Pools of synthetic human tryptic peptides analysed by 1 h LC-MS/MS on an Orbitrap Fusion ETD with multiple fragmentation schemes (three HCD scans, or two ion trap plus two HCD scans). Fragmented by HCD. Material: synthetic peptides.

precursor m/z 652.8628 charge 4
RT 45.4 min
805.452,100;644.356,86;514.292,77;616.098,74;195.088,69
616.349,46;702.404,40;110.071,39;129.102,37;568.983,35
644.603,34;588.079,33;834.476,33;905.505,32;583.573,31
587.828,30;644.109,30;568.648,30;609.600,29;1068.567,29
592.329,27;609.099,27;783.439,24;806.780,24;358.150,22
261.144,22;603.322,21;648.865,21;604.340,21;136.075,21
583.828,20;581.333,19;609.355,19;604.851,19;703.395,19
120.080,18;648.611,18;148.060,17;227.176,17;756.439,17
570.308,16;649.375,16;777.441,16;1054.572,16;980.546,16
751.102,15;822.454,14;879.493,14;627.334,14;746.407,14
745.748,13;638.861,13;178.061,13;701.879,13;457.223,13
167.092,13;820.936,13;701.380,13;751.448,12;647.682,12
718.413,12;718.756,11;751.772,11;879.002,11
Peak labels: y(1) +E (148.060), y(2) +L (261.144), y(6) (777.441), y(7) +G (834.476), y(8) +A (905.505), y(9) +Y (1068.567), y(10)^2 +H (603.322), y(12)^2 +PV (701.380), y(14)^2 +EI (822.454), y(15)^2 +I (879.002), y(20)^3 (751.102), y(21)^3 +Y (805.452), b(2) +GH (195.088), b(3) +Y (358.150), b(4) +V (457.223), b(5) +I (570.308), b(6) +G (627.334), b(11)^2 (604.340), b(13)^2 +PV (702.404), b(14)^3 +H (514.292), b(15)^3 +Y (568.648), b(16)^3 +A (592.329), b(20)^3 (745.748), b(21)^3 +L (783.439), b(12)-NH3^2 (644.356), a(2) (167.092), precursor-NH3^4 (648.611), internal LL (227.176), imm. H (110.071), imm. F (120.080), imm. Y (136.075), b(15)^3 13C (568.983), precursor-NH3^4 13C (648.865), y(12)^2 13C (701.879)
Putative peptide: GHYVIGPKIEIPVHYAGQFKLLE, probability 99%
Formula: C125H190N30O31
Matched intensity: 59%
Bond coverage: 16 of 22